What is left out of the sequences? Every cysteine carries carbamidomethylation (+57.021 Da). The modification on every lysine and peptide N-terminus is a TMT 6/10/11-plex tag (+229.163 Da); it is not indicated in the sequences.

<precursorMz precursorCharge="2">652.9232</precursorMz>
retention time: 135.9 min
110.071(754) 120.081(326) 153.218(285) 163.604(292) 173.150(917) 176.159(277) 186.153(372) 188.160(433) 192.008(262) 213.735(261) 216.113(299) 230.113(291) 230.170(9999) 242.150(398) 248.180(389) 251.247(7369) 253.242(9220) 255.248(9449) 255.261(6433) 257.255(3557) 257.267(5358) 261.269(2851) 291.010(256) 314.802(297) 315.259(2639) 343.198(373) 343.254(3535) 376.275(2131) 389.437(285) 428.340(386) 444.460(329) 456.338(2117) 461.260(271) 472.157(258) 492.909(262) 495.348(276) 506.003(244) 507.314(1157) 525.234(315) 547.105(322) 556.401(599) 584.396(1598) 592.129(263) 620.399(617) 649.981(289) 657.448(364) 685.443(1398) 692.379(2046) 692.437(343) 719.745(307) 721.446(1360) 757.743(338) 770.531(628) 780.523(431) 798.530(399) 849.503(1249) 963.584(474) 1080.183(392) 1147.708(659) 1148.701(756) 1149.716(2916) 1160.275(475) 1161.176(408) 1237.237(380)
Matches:
1) LLQTLMK - 99%
Error: +1.2 ppm; Intensity explained: 33%; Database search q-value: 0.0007; Organism: Cyprinodon variegatus; Neutral mass: 1303.832 Da; Order not fixed by the main ion series: none
Peak assignments:
- intact tag, 230.17
- a1, 315.26
- LQT internal, 343.20
- b1, 343.25
- y1, 376.28
- a2, 428.34
- b2, 456.34
- y2, 507.31
- a3, 556.40
- b3, 584.40
- y3, 620.40
- a4, 657.45
- b4, 685.44
- y4, 721.45
- a5, 770.53
- b5-H2O, 780.52
- b5, 798.53
- y5, 849.50

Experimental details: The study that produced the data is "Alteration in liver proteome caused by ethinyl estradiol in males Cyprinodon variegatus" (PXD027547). The origin of the sample is Cyprinodon variegatus. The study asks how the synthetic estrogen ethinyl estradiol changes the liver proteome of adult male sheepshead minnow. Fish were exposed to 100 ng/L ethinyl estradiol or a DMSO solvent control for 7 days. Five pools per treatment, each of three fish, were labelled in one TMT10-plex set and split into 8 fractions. Conditions of this sample: run type: fraction series; material: liver; sex: male; TMT mix: 5 ethinyl estradiol 100 ng/L pools and 5 solvent control (DMSO) pools; time: 7 days exposure. Proteins were subjected to digestion with trypsin. Instrument | LTQ Orbitrap Elite.